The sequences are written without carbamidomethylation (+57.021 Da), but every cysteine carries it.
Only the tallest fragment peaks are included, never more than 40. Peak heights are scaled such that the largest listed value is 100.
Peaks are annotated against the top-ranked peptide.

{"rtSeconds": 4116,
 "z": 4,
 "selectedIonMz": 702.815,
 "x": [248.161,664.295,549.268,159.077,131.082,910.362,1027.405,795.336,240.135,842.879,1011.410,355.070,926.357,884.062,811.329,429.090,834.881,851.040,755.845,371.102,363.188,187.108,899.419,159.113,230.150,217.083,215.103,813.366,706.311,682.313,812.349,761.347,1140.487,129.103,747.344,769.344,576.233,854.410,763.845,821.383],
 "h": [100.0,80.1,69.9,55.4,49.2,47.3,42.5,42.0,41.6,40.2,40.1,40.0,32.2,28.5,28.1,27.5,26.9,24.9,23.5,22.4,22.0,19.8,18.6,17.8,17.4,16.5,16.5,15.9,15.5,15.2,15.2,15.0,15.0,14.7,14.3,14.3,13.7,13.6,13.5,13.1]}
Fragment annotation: y1-18 = 129.103, a2 = 131.082, b2 = 159.077, int SV-28 = 159.113, int SV = 187.108, int VD = 215.103, int TD = 217.083, a3 = 230.150, b3-18 = 240.135, y2 = 248.161, y3 = 363.188, y4 = 549.268, y5 = 664.295, b14^2+ = 769.344, y6 = 795.336, b15^2+ = 842.879, y21^3+ = 851.040, y22^3+ = 884.062, b16^2+ = 899.419, y7 = 910.362, y8 = 1011.410
Top candidate: ASVDVDMHM[Oxidation]DLHGLFITDMDWDTK [very low, 30%]; ASVDVDM[Oxidation]HMDLHGLFITDMDWDTK [very low, 30%]; ASVDVDMHMDLHGLFITDM[Oxidation]DWDTK [very low, 30%]
Too few site-determining ions to place the modification firmly.
Source protein: Beta,beta-carotene 15,15'-dioxygenase (BCO1, Q9HAY6) | Residues: 503-526

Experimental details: This one is from Homo sapiens. Protein digestion was performed with trypsin. Which fragmentation method? HCD.